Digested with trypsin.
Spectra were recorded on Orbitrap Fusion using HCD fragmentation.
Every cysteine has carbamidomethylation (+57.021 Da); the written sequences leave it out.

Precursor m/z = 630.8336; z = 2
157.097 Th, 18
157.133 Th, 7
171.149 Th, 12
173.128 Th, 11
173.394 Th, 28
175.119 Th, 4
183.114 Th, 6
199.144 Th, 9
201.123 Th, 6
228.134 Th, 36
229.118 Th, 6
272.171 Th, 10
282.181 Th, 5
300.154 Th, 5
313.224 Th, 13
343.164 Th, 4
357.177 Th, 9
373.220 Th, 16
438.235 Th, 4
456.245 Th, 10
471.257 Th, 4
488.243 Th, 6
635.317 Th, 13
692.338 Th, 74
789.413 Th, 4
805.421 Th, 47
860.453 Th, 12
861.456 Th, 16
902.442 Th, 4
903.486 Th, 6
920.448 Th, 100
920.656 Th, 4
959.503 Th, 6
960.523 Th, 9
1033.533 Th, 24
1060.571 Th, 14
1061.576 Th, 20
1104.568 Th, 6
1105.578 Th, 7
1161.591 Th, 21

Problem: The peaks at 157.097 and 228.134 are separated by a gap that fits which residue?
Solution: The gap equals 71.037 and corresponds to alanine (A), which has a residue mass of 71.037.

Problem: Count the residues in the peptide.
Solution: It contains 12 residues.

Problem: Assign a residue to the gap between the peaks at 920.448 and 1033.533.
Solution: Taking the difference yields 113.085, in agreement with leucine or isoleucine (L/I), residue mass 113.084.

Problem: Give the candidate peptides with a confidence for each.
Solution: VGAIDLGFDTPR (prob. 99%)

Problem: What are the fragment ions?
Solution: {"175.119": "y1", "272.171": "y2", "373.220": "y3", "488.243": "y4", "635.317": "y5", "692.338": "y6", "805.421": "y7", "920.448": "y8", "1033.533": "y9", "1104.568": "y10", "1161.591": "y11", "157.097": "b2", "228.134": "b3", "456.245": "b5", "902.442": "y8-H2O", "438.235": "b5-H2O", "201.123": "int(ID-CO)", "229.118": "int(ID)", "300.154": "int(AID)", "357.177": "int(GAID)", "1105.578": "y10 M+1"}

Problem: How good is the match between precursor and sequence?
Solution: The expected m/z is 630.8328, making the error +1.3 ppm.